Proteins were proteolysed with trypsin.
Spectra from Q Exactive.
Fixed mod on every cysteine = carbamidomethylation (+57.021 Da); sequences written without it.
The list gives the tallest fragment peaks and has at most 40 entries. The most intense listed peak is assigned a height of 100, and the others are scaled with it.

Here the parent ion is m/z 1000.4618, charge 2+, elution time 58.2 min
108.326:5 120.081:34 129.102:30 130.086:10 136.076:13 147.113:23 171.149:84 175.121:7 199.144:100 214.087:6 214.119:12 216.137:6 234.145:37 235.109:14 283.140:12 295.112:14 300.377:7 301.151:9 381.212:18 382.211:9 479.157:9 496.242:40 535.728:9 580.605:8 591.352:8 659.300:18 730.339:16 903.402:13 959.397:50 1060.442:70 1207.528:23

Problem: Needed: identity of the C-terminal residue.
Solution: K, that is, lysine.

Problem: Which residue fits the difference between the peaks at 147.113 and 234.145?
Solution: It works out to 87.032, which fits serine (S) (residue mass 87.032).

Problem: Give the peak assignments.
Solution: {"y1": 147.11, "y2": 234.15, "y3": 381.21, "y4": 496.24, "y5": 659.30, "y6": 730.34, "y9": 959.40, "y10": 1060.44, "y11": 1207.53, "b2": 199.14, "y1-H2O": 129.10, "y1-NH3": 130.09, "y2-H2O": 216.14, "a2": 171.15, "int VN": 214.12, "int SF": 235.11, "int VNS-H2O": 283.14, "int FM[+15.9949]": 295.11, "int VNS": 301.15, "imm F": 120.08, "imm Y": 136.08}

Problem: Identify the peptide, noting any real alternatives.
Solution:
1) VVVNSFM[+15.9949]FTGGDAYDFSK (99%)

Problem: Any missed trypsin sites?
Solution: No site was missed.

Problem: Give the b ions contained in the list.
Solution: b2.

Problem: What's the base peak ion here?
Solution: The ion observed at m/z 199.144 is b2. It represents the first 2 residues (VV), charge 1+.

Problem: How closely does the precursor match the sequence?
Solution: The theoretical m/z is 1000.4589, which gives an error of +2.9 ppm.